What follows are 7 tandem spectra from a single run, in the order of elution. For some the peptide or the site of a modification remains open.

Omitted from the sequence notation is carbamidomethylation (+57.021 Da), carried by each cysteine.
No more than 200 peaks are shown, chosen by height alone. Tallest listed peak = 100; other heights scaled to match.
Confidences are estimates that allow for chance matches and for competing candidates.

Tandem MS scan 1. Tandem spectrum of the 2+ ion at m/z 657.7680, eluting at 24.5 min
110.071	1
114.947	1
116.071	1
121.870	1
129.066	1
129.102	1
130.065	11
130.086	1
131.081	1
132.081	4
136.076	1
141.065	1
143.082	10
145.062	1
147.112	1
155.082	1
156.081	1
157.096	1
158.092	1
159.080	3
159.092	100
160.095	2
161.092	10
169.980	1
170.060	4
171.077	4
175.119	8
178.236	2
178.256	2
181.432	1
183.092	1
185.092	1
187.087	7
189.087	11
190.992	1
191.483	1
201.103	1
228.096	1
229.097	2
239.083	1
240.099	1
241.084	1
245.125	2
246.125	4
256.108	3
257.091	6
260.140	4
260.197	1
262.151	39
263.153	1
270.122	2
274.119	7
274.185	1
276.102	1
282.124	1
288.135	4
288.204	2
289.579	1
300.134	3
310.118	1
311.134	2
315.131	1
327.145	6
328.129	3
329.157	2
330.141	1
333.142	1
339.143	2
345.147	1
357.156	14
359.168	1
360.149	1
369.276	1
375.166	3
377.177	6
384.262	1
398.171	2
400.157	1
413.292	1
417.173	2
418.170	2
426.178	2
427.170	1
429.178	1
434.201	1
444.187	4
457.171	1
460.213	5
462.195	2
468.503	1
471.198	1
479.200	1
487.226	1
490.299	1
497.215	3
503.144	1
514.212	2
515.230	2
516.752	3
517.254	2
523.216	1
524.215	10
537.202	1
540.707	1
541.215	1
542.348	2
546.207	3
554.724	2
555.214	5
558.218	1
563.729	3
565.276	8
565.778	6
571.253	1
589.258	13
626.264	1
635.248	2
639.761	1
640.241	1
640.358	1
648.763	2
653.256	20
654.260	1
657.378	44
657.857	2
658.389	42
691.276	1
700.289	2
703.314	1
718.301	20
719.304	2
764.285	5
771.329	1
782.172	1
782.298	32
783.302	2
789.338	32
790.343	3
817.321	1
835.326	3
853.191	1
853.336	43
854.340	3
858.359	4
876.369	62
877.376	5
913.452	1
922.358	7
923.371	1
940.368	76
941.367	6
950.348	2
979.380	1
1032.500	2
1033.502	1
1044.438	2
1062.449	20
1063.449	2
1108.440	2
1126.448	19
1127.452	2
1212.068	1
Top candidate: STWSAEEM(ox)DSR
Certainty: 99%
Modified residues: oxidation on M8
Calculated monoisotopic mass: 1313.5194 Da
Matched peaks: 158.092 is y1-NH3, 159.092 is imm. W, 160.095 is imm. W M+1, 161.092 is a2, 171.077 is b2-H2O, 175.119 is y1, 189.087 is b2, 245.125 is y2-NH3, 246.125 is internal-WS-CO, 256.108 is internal-WS-H2O, 260.140 is internal-TW-CO, 262.151 is y2, 263.153 is y2 M+1, 270.122 is internal-TW-H2O, 274.119 is internal-WS, 288.135 is internal-TW, 357.156 is b3-H2O, 359.168 is y3-H2O, 360.149 is y3-NH3, 375.166 is b3, 377.177 is y3, 418.170 is y7-H2O^2, 427.170 is y7^2, 434.201 is a4, 444.187 is b4-H2O, 460.213 is y4-CH4SO, 462.195 is b4, 515.230 is b5-H2O, 524.215 is y4, 554.724 is y9-H2O^2, 555.214 is y9-NH3^2, 563.729 is y9^2, 589.258 is y5-CH4SO, 635.248 is y5-H2O, 648.763 is precursor-H2O^2, 653.256 is y5, 654.260 is y5 M+1, 718.301 is y6-CH4SO, 719.304 is y6-CH4SO M+1, 764.285 is y6-H2O, 782.298 is y6, 783.302 is y6 M+1, 789.338 is y7-CH4SO, 790.343 is y7-CH4SO M+1, 835.326 is y7-H2O, 853.336 is y7, 854.340 is y7 M+1, 876.369 is y8-CH4SO, 877.376 is y8-CH4SO M+1, 922.358 is y8-H2O, 940.368 is y8, 941.367 is y8 M+1, 1062.449 is y9-CH4SO, 1063.449 is y9-CH4SO M+1, 1108.440 is y9-H2O, 1126.448 is y9, 1127.452 is y9 M+1

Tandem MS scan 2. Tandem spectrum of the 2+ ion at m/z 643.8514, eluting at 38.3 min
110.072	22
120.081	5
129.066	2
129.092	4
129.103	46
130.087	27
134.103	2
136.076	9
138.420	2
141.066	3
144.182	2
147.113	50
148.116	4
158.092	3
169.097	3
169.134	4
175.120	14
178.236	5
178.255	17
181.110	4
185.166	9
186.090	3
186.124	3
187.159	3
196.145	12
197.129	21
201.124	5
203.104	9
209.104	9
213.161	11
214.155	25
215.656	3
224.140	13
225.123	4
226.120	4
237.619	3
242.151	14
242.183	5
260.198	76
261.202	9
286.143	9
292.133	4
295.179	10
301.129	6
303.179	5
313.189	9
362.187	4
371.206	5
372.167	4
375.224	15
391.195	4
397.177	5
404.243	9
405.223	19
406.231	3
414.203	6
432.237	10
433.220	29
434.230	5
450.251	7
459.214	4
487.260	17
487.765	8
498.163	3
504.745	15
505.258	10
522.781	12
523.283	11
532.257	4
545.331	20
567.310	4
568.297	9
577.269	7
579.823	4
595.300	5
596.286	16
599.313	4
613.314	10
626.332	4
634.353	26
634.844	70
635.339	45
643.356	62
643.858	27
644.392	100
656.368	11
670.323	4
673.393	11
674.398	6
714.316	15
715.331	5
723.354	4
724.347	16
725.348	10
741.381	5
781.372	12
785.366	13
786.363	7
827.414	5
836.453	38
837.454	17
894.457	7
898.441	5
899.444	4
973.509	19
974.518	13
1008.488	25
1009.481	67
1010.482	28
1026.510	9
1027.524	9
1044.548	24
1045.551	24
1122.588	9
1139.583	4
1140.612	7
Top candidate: QLAHYQGLDLK selected as M+1
Certainty: 99%
Modified residues: none
Calculated monoisotopic mass: 1284.6826 Da
Matched peaks: 110.072 is imm. H, 129.103 is y1-H2O, 130.087 is y1-NH3, 136.076 is imm. Y, 147.113 is y1, 148.116 is y1 M+1, 158.092 is internal-QG-CO, 181.110 is internal-AH-CO, 186.090 is internal-QG, 209.104 is internal-AH, 214.155 is a2, 224.140 is b2-H2O, 225.123 is b2-NH3, 242.151 is b2, 260.198 is y2, 261.202 is y2 M+1, 286.143 is internal-GLD, 295.179 is b3-H2O, 301.129 is internal-HY, 313.189 is b3, 362.187 is b6-H2O^2, 372.167 is internal-AHY, 375.224 is y3, 414.203 is internal-QGLD, 432.237 is b4-H2O, 433.220 is b4-NH3, 450.251 is b4, 487.260 is y8^2, 487.765 is y8^2 M+1, 504.745 is b9-H2O^2, 522.781 is y9^2, 523.283 is y9^2 M+1, 545.331 is y5, 595.300 is b5-H2O, 596.286 is b5-NH3, 613.314 is b5, 634.353 is precursor-H2O^2, 634.844 is precursor-NH3^2, 643.356 is precursor^2, 643.858 is precursor^2 M+1, 656.368 is y6-NH3, 673.393 is y6, 674.398 is y6 M+1, 723.354 is b6-H2O, 724.347 is b6-NH3, 725.348 is b6-NH3 M+1, 741.381 is b6, 781.372 is b7-NH3, 836.453 is y7, 837.454 is y7 M+1, 894.457 is b8-NH3, 973.509 is y8, 974.518 is y8 M+1, 1008.488 is b9-H2O, 1009.481 is b9-NH3, 1010.482 is b9-NH3 M+1, 1026.510 is b9, 1027.524 is y9-NH3, 1044.548 is y9, 1045.551 is y9 M+1, 1139.583 is b10, 1140.612 is y10-NH3

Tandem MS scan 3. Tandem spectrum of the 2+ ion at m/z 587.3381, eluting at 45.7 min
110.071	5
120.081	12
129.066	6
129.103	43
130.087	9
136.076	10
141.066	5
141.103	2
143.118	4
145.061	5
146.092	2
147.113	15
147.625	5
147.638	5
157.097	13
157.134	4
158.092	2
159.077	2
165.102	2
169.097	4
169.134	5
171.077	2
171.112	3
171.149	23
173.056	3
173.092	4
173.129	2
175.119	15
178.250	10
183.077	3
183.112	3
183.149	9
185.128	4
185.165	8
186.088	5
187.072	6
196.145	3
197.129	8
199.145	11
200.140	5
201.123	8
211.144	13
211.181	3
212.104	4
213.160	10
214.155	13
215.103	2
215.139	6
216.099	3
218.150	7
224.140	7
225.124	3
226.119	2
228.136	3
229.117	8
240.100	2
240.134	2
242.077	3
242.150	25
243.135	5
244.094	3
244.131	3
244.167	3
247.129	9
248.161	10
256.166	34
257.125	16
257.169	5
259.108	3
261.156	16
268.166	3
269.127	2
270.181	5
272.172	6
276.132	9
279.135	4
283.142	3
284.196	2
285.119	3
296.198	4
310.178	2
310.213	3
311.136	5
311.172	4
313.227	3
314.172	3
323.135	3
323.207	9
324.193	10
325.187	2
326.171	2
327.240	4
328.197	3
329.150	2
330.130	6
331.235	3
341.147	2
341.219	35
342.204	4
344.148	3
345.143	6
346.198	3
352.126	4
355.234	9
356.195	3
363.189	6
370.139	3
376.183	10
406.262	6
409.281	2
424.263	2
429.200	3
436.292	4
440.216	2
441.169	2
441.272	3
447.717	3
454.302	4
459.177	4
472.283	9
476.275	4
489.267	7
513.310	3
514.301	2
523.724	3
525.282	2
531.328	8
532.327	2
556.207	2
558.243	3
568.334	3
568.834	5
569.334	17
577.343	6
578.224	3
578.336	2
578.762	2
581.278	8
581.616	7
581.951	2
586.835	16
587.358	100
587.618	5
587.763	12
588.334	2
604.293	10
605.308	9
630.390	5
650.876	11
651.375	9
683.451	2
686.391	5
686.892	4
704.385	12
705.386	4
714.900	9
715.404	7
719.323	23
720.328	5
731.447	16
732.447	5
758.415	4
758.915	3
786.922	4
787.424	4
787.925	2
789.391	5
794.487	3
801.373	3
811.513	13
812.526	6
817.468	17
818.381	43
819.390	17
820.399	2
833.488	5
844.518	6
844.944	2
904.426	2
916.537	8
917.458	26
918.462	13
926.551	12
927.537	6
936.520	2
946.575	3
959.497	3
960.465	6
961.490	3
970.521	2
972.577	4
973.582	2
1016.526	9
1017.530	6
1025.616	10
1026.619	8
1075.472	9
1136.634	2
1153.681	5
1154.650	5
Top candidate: AGQVLVEIDTK selected as M+1
Certainty: 90%
Modified residues: none
Calculated monoisotopic mass: 1171.6449 Da
Matched peaks: 129.066 is b2, 129.103 is y1-H2O, 130.087 is y1-NH3, 147.113 is y1, 240.100 is b3-NH3, 248.161 is y2, 257.125 is b3, 328.197 is a4, 356.195 is b4, 363.189 is y3, 476.275 is y4, 586.835 is precursor^2, 704.385 is y6, 705.386 is y6 M+1, 817.468 is y7, 916.537 is y8

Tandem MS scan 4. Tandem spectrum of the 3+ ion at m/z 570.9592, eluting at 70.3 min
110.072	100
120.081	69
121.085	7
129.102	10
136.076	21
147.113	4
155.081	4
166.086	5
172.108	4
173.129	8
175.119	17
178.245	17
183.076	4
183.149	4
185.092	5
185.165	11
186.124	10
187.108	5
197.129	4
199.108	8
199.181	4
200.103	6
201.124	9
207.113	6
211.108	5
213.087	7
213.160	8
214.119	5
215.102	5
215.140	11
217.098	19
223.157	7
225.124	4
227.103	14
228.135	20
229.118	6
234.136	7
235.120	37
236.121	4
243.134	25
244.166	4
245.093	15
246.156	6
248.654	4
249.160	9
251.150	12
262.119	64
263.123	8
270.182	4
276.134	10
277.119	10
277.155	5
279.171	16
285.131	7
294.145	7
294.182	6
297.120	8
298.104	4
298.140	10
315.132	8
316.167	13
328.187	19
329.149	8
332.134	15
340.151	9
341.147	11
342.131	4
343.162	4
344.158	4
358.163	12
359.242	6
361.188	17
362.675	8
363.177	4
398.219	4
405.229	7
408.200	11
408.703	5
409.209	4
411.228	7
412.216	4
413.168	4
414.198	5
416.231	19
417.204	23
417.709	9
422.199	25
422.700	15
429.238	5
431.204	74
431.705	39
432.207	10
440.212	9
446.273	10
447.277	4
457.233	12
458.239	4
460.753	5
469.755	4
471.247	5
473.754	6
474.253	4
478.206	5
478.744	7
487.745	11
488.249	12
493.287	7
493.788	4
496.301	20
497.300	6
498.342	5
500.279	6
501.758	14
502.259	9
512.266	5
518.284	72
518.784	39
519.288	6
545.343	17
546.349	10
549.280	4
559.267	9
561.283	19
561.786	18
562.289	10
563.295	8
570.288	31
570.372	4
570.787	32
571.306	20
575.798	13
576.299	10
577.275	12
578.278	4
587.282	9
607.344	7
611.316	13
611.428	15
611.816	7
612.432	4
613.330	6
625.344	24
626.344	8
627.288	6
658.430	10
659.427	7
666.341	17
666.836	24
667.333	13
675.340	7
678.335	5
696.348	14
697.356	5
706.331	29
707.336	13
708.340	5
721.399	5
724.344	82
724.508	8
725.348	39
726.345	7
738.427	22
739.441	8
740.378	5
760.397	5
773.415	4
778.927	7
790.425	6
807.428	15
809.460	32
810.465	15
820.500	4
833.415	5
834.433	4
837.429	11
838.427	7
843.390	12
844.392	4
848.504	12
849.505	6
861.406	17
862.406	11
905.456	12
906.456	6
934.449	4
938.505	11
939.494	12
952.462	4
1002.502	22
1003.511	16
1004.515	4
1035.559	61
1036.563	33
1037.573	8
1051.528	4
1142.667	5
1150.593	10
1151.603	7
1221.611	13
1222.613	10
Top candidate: FNVQADPEALEHLAR selected as M+1
Certainty: 99%
Modified residues: none
Calculated monoisotopic mass: 1708.8533 Da
Matched peaks: 110.072 is imm. H, 120.081 is imm. F, 121.085 is imm. F M+1, 172.108 is internal-QA-CO, 175.119 is y1, 185.092 is internal-DP-CO, 186.124 is internal-NV-CO, 199.108 is internal-PE-CO, 200.103 is internal-QA, 213.087 is internal-DP, 214.119 is internal-NV, 215.140 is internal-LE-CO, 223.157 is internal-HL-CO, 225.124 is internal-LE-H2O, 227.103 is internal-PE, 228.135 is internal-VQ, 243.134 is internal-LE, 245.093 is b2-NH3, 246.156 is y2, 248.654 is y4^2, 251.150 is internal-HL, 262.119 is b2, 263.123 is b2 M+1, 298.140 is internal-PEA, 315.132 is internal-QAD, 342.131 is internal-DPE, 344.158 is b3-NH3, 359.242 is y3, 361.188 is b3, 411.228 is internal-PEAL, 413.168 is internal-ADPE, 414.198 is internal-VQAD, 460.753 is y8-H2O^2, 469.755 is y8^2, 496.301 is y4, 497.300 is y4 M+1, 518.284 is y9^2, 518.784 is y9^2 M+1, 519.288 is y9^2 M+2, 575.798 is y10^2, 576.299 is y10^2 M+1, 611.316 is y11^2, 611.816 is y11^2 M+1, 625.344 is y5, 626.344 is y5 M+1, 666.341 is y12-H2O^2, 666.836 is y12-NH3^2, 667.333 is y12-NH3^2 M+1, 675.340 is y12^2, 721.399 is y6-NH3, 724.344 is b13-NH3^2, 738.427 is y6, 809.460 is y7, 810.465 is y7 M+1, 938.505 is y8, 1035.559 is y9, 1036.563 is y9 M+1, 1037.573 is y9 M+2, 1150.593 is y10, 1151.603 is y10 M+1

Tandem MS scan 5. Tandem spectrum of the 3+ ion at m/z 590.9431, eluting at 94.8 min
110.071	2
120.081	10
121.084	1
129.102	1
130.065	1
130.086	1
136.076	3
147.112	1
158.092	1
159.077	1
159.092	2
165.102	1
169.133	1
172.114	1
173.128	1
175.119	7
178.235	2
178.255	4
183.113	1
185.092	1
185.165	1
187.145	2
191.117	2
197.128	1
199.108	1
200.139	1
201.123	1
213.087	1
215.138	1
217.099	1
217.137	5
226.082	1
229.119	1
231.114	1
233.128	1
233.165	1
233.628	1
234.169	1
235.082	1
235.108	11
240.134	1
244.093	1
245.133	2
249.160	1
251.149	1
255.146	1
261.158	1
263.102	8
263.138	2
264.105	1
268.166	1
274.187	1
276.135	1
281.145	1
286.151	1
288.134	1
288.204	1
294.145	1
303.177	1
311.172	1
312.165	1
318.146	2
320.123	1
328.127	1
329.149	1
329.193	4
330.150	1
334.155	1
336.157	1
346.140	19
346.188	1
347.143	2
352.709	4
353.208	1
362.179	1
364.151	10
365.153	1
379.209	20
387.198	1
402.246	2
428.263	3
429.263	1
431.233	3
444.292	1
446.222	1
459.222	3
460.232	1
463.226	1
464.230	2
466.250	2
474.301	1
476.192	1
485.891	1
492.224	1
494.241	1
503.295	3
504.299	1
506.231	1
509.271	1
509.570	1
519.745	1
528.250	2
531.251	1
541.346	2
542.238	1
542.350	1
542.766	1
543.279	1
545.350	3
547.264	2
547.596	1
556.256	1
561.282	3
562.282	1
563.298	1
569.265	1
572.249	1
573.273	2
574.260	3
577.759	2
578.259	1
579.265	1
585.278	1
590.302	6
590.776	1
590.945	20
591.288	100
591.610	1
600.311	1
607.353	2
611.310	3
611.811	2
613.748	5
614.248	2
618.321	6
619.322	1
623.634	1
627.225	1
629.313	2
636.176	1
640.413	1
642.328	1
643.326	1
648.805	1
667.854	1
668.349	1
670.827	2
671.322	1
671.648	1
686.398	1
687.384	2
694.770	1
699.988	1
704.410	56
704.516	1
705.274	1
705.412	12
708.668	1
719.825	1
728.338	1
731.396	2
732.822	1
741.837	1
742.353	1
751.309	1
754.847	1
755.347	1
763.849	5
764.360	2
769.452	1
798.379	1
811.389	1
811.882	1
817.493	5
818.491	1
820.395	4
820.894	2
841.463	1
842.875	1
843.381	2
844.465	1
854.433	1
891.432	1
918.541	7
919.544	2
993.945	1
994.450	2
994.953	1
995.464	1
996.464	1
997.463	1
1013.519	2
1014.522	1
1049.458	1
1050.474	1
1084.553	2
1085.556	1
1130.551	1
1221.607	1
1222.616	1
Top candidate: MLADWVPPYDATVVR with a calcium ion in place of two protons (+37.947 Da); the site is not settled
Certainty: 40%
Close rivals: anything else, 60%
Matched peaks: 136.076 is imm. Y, 158.092 is y1-NH3, 159.092 is imm. W, 175.119 is y1, 217.137 is a2, 245.133 is b2, 274.187 is y2, 474.301 is y4, 485.891 is y12^3, 509.570 is y13^3, 519.745 is y9-NH3^2, 528.250 is y9^2, 545.350 is y5, 547.264 is y14^3, 547.596 is y14^3 M+1, 569.265 is y10-NH3^2, 585.278 is precursor-NH3^3, 590.945 is precursor^3, 670.827 is y11^2, 719.825 is y12-NH3^2, 728.338 is y12^2, 754.847 is y13-H2O^2, 755.347 is y13-H2O^2 M+1, 763.849 is y13^2, 811.389 is y14-H2O^2, 811.882 is y14-NH3^2, 820.395 is y14^2, 820.894 is y14^2 M+1, 843.381 is y7-H2O

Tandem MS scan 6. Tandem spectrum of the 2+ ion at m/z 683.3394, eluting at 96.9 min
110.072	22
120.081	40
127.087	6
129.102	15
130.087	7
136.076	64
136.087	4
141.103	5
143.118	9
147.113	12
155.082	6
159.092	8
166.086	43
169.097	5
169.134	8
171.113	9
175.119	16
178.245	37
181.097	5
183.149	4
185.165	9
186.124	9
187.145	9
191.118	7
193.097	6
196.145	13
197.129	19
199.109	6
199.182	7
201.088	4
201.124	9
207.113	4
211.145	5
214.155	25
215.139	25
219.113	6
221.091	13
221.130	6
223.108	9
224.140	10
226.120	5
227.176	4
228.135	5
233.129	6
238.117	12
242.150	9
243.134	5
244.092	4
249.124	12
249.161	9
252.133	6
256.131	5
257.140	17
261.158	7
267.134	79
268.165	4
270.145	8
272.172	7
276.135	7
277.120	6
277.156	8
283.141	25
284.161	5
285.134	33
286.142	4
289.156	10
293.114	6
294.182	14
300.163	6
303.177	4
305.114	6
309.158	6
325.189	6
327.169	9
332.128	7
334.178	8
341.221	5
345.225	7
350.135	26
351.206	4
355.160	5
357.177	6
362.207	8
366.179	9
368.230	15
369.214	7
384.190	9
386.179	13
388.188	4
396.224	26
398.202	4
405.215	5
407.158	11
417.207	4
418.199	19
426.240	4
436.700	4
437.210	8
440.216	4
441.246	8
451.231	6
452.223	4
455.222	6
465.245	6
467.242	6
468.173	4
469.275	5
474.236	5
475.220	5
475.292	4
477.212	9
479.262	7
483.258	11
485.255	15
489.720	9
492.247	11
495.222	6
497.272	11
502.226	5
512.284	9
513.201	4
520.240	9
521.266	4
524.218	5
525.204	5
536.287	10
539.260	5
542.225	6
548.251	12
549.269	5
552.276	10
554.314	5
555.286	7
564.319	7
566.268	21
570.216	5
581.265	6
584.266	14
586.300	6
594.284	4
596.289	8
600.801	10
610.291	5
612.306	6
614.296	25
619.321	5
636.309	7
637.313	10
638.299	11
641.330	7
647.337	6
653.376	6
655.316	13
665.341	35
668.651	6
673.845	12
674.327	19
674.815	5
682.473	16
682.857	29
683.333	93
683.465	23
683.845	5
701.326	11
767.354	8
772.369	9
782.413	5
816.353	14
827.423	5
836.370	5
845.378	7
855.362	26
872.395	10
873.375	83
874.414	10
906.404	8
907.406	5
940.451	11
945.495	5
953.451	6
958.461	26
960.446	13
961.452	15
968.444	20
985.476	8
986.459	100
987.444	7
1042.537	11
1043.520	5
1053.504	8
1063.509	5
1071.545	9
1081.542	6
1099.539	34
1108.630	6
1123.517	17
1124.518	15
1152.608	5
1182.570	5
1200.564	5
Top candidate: QLYSTMEAFFK selected as M+1
Certainty: 90%
Modified residues: none
Calculated monoisotopic mass: 1363.6482 Da
Matched peaks: 120.081 is imm. F, 129.102 is y1-H2O, 130.087 is y1-NH3, 136.076 is imm. Y, 147.113 is y1, 214.155 is a2, 224.140 is b2-H2O, 242.150 is b2, 277.156 is y2-NH3, 294.182 is y2, 388.188 is b3-NH3, 405.215 is b3, 437.210 is y7^2, 441.246 is y3, 474.236 is b4-H2O, 475.220 is b4-NH3, 492.247 is b4, 512.284 is y4, 610.291 is y10-NH3^2, 641.330 is y5, 674.327 is precursor-NH3^2, 772.369 is y6, 906.404 is b8-H2O, 907.406 is b8-H2O M+1, 960.446 is y8, 961.452 is y8 M+1, 1123.517 is y9, 1124.518 is y9 M+1

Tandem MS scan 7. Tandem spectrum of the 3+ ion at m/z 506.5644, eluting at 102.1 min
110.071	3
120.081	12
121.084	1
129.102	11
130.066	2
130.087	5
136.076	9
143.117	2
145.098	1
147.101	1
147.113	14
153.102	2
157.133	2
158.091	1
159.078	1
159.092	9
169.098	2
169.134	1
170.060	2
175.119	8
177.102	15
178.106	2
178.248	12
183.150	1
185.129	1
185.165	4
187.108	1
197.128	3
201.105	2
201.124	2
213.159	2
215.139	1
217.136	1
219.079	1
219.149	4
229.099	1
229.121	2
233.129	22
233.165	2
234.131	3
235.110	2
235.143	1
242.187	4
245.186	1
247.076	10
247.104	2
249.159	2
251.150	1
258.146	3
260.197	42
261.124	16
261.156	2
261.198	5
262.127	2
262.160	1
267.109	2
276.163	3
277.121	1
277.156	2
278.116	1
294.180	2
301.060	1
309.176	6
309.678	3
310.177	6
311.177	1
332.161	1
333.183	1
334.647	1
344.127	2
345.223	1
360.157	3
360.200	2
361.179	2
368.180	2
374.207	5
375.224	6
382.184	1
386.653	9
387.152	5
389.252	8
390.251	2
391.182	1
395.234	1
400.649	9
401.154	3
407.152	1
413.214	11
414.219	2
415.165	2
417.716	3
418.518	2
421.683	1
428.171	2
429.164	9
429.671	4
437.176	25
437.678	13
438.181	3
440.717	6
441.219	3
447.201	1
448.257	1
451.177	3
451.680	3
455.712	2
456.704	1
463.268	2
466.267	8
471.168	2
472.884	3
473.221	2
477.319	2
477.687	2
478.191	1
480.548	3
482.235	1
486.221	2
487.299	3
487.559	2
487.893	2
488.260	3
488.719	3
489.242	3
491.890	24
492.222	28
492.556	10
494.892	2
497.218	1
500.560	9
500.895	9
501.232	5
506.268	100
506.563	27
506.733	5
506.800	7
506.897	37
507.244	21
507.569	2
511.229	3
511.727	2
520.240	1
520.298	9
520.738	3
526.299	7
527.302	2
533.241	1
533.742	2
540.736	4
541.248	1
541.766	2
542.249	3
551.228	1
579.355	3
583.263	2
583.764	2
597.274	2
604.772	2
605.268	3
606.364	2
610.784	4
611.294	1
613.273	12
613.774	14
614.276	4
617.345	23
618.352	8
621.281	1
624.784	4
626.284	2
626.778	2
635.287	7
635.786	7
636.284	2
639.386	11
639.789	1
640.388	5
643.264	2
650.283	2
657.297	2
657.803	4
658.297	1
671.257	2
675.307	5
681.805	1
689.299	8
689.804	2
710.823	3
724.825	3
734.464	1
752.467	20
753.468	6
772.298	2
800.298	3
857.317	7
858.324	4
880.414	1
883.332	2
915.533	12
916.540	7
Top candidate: GFWEIETPMLTR with a calcium ion in place of two protons (+37.947 Da); the site is not settled
Certainty: 75%
Close rivals: anything else, 25%
Matched peaks: 120.081 is imm. F, 121.084 is imm. F M+1, 158.091 is y1-NH3, 159.092 is imm. W, 175.119 is y1, 177.102 is a2, 178.106 is a2 M+1, 276.163 is y2, 309.176 is y5^2, 309.678 is y5^2 M+1, 389.252 is y3, 390.251 is y3 M+1, 391.182 is b3, 487.559 is y11^3, 487.893 is y11^3 M+1, 500.560 is precursor-H2O^3, 500.895 is precursor-H2O^3 M+1, 501.232 is precursor-H2O^3 M+2, 506.563 is precursor^3, 506.897 is precursor^3 M+1, 520.298 is y4, 617.345 is y5, 618.352 is y5 M+1, 657.297 is y10^2, 671.257 is b5, 772.298 is a6, 800.298 is b6, 883.332 is b7-H2O

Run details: organism=Moorella thermoacetica ATCC 39073. Experimental condition: strain: ATCC 39073. Digestion enzyme: trypsin. Fragmentation by HCD; spectra measured on Orbitrap Fusion Lumos.